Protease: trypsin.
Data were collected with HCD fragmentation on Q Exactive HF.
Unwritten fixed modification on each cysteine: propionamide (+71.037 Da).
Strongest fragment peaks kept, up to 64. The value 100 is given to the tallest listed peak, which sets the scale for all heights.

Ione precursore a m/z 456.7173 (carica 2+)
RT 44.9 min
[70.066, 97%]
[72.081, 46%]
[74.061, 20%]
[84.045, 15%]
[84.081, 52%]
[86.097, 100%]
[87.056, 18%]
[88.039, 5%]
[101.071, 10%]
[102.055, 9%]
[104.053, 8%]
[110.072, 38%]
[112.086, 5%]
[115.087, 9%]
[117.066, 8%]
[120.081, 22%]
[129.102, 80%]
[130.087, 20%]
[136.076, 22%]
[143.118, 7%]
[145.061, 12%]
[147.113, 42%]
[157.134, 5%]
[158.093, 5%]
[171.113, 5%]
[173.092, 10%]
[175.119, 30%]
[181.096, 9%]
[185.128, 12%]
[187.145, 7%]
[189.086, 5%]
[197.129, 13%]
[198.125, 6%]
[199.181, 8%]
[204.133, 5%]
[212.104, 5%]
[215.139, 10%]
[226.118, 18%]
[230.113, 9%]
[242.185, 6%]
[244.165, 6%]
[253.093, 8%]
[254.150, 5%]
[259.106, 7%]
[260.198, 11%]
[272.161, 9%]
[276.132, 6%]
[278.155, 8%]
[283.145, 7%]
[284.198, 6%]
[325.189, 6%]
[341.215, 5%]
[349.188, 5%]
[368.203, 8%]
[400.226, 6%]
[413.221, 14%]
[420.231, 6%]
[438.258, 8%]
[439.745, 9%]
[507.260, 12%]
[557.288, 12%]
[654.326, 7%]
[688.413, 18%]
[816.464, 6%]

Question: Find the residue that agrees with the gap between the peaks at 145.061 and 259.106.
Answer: The step is 114.045; asparagine (N) has residue mass 114.043 and matches it.

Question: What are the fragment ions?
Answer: [(129.102, "y1-H2O"), (84.081, "imm(K-NH3)"), (147.113, "y1"), (120.081, "imm(F)"), (130.087, "y1-NH3"), (87.056, "imm(N)"), (507.260, "y5"), (145.061, "b2"), (117.066, "a2"), (278.155, "y2"), (104.053, "imm(M)"), (654.326, "y6"), (259.106, "b3"), (420.231, "y4"), (349.188, "y3")]

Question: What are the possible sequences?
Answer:
1. SGNFSAAMK [99%]

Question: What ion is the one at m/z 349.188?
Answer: The peak at m/z 349.188 belongs to y3, i.e. the last 3 residues (AMK), charge 1+.

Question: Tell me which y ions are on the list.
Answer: y1, y2, y3, y4, y5 and y6.

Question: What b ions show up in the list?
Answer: b2 and b3.